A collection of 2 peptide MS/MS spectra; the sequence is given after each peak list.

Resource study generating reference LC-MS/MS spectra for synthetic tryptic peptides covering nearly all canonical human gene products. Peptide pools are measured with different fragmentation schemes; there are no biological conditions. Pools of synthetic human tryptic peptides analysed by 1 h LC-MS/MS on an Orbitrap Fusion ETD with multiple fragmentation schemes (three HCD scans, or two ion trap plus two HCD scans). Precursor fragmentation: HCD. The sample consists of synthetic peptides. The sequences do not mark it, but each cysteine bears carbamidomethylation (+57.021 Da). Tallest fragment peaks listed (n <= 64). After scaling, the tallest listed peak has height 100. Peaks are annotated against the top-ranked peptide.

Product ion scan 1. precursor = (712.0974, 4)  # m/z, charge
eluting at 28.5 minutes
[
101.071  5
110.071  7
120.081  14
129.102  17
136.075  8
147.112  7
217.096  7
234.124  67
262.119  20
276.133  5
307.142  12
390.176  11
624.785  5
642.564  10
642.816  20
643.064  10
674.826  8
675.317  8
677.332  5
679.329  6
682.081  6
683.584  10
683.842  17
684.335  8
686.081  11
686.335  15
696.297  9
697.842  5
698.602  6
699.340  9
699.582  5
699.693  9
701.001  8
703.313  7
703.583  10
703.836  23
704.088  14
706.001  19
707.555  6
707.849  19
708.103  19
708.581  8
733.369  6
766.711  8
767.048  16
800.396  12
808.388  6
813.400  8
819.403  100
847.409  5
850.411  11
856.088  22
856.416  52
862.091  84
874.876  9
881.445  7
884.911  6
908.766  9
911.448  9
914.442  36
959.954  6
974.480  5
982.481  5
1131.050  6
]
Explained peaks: 147.11 = y1, 307.14 = y2, 696.30 = y5, 624.79 = y10++, 675.32 = y11++, 766.71 = y19+++, 800.40 = y20+++, 819.40 = y21+++, 862.09 = y22+++, 683.58 = y23++++, 262.12 = b2, 390.18 = b3, 699.34 = b12++, 129.10 = y1-H2O, 234.12 = a2, 707.85 = precursor-NH3++++, 276.13 = internal FQ, 101.07 = imm. Q, 110.07 = imm. H, 120.08 = imm. F, 136.08 = imm. Y, 708.10 = precursor-NH3++++ isotope, 767.05 = y19+++ isotope
Leading candidate: NFQGTSDLIRHQVTHTGEKPYECK
How sure: fairly high, 90%
Runners-up: none close
Mods: only the fixed ones
Intensity explained: 51%

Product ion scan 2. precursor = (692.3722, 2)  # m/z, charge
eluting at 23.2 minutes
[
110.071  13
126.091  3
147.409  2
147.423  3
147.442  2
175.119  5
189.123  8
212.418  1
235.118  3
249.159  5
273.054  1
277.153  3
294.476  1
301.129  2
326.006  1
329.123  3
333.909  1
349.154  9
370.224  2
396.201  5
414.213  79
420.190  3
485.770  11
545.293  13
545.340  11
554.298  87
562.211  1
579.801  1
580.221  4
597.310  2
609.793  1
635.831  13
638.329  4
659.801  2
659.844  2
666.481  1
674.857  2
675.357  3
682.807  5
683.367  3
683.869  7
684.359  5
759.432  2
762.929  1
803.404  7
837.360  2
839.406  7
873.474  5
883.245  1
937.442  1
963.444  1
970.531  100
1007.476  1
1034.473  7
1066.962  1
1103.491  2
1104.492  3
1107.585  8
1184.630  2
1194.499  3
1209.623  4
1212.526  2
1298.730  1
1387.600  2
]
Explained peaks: 175.12 = y1, 545.34 = y4, 759.43 = y6, 873.47 = y7, 970.53 = y8, 485.77 = y8++, 1107.59 = y9, 554.30 = y9++, 635.83 = y10++, 277.15 = b2, 414.21 = b3, 839.41 = b7, 1209.62 = b10, 545.29 = y9-H2O++, 396.20 = b3-H2O, 249.16 = a2, 683.37 = precursor-H2O++, 235.12 = internal HP, 301.13 = internal YH, 110.07 = imm. H
Leading candidate: IYHPNVDKLER
How sure: high, 99%
Runners-up: none close
Mods: none
Intensity explained: 76%